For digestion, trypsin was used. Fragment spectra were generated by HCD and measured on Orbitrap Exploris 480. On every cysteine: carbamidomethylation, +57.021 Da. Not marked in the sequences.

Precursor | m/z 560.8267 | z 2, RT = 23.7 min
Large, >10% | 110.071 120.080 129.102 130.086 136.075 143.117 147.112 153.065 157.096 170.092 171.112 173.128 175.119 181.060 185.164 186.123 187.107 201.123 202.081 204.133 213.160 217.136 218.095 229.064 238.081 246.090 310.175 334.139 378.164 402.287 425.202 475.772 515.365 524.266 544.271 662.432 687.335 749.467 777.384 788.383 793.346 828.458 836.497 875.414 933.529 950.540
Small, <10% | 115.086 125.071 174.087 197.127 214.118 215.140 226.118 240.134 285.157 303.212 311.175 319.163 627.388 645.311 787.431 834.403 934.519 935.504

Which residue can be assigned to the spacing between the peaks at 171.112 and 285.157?
That is a gap of 114.045, so it matches asparagine (N) (residue mass 114.043).

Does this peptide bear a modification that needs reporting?
No modification to report.

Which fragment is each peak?
147.112,y1 +K
303.212,y2 +R
515.365,y4 +IV
662.432,y5 +F
749.467,y6 +S
836.497,y7 +S
950.540,y8 +N
475.772,y8^2
171.112,b2 +GL
285.157,b3 +N
129.102,y1-H2O
130.086,y1-NH3
143.117,a2
120.080,Imm-F

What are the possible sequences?
GLNSSFIVRK (secure)
Probable second peptide in the scan: NMSTYVDYK, charge 2, m/z 560.75; its peaks: b2 246.090, y2 310.175, y3 425.202, y4 524.266, y5 687.335, y6 788.383, y7 875.414